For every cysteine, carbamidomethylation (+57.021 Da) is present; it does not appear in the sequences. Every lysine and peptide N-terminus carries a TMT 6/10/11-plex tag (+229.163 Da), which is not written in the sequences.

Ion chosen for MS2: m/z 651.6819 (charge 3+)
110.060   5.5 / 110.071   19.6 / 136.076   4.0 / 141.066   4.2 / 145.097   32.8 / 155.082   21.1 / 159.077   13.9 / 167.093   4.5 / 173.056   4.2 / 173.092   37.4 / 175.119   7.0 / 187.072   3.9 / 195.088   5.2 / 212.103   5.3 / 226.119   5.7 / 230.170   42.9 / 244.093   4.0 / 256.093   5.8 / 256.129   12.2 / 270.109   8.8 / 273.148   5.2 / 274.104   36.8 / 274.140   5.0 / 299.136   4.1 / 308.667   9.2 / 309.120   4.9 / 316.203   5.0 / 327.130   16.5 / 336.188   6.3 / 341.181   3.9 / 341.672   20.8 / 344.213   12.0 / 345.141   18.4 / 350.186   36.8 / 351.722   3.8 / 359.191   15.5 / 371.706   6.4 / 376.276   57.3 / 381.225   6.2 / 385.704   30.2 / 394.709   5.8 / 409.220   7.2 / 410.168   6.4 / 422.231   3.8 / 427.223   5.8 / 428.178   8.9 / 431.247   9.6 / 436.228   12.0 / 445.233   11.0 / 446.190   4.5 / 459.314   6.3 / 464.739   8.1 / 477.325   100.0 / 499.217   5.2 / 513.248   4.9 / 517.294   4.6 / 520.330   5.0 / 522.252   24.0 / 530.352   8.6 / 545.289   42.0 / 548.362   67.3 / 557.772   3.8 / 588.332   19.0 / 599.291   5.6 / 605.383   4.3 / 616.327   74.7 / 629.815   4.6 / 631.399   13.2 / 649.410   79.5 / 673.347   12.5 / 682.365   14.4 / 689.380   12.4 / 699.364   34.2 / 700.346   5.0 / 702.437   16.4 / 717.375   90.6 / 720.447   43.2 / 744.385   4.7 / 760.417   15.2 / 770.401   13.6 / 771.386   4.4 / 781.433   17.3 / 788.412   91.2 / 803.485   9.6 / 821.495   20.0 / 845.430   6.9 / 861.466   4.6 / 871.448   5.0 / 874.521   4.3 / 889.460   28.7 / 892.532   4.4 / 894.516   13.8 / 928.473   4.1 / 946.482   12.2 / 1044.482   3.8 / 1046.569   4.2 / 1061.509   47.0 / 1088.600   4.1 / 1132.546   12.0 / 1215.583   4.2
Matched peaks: internal TG-H2O (141.066), internal AT-CO (145.097), internal AT-H2O (155.082), internal TG (159.077), internal GD (173.056), internal AT (173.092), internal DA (187.072), tag ion (230.170), internal GDA (244.093), internal TGD-H2O (256.093), internal TAT-H2O (256.129), internal TGD (274.104), internal TAT (274.140), y4-H2O^2+ (316.203), b1 (344.213), internal ATGD (345.141), y5-H2O^2+ (351.722), y1 (376.276), b2 (431.247), y2-H2O (459.314), y2 (477.325), a3 (517.294), y3-H2O (530.352), b3 (545.289), y3 (548.362), a4 (588.332), b4 (616.327), y4-H2O (631.399), y4 (649.410), a5 (689.380), b5-H2O (699.364), b5-NH3 (700.346), y5-H2O (702.437), b5 (717.375), y5 (720.447), a6 (760.417), b6-H2O (770.401), b6-NH3 (771.386), b6 (788.412), y6-H2O (803.485), y6 (821.495), a7 (861.466), b7-H2O (871.448), y7-H2O (874.521), b7 (889.460), y7 (892.532), b8-H2O (928.473), b8 (946.482), b9-NH3 (1044.482), y9-H2O (1046.569), b9 (1061.509), b10 (1132.546), b11-H2O (1215.583)
Peptide candidates:
1. NSNATATGDATATATK - 0.99
Formula: C74[13C]8H139N21[15N]2O31
Calculated mass: 1952.0216 Da
Precursor error: +1.1 ppm
Share of listed intensity explained: 74%
Bond coverage: 15 of 15
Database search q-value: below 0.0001
Protein match: Protein clueless (clu, A1ZAB5)
Residues: 9-24
Taxon: Drosophila melanogaster
Measured neutral mass: 1952.024 Da

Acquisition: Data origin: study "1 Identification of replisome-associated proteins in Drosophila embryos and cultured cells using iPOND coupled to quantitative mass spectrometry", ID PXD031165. Sampled organism(s): Drosophila melanogaster. Recorded for this sample: extract: iPOND streptavidin pull-down of EdU-labelled nascent chromatin; multiplexed conditions: EdU pulse and thymidine chase replicates. Digestion enzyme: trypsin. Fragmentation technique: HCD.